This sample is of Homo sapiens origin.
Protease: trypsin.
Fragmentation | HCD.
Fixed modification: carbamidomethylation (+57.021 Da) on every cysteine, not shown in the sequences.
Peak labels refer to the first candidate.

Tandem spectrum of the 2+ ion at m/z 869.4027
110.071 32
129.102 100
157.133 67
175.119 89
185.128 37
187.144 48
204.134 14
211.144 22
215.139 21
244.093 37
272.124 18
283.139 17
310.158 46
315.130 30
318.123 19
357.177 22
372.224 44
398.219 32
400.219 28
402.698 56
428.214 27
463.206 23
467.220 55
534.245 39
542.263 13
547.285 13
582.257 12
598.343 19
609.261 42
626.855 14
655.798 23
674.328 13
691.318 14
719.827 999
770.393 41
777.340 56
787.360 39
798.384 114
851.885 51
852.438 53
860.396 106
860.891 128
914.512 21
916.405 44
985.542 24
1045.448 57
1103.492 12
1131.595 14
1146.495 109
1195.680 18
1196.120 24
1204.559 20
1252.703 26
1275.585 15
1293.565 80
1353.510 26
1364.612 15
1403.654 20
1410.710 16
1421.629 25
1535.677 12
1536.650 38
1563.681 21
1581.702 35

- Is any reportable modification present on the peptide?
  Modifications to report: none.

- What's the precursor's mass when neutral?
  Subtract 1.00728 from the m/z and multiply the result by 2: 1736.791 Da.

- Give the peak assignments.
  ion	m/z
y12++	719.827
p-NH3++	860.891
y9-NH3	1146.495
p-H2O++	860.396
y1	175.119
y10-NH3	1293.565
a2	157.133
y8-NH3	1045.448
y13++	777.340
y7++	467.220
b9-H2O	916.405
y4	534.245
b8-H2O	787.360
y13-NH3	1536.650
internal-EN	244.093
b2	185.128
a5	400.219
b5	428.214
y12-NH3	1421.629
y3	463.206
y10++	655.798
b4	357.177
b14	1563.681
b11	1204.559
b13	1403.654
y2-NH3	318.123
b12	1275.585
y11-NH3	1364.612
y11++	691.318
y13-H2O	1535.677

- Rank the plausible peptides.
  1. ALDGAFTEENRAQCR 99%

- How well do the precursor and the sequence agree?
  The computed m/z is 869.4023; the error is therefore +0.5 ppm.

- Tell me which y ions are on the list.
  y1, y3, y4, y7, y10, y11, y12 and y13.

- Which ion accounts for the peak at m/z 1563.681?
  m/z 1563.681 is b14: the first 14 residues (ALDGAFTEENRAQC), charge 1+.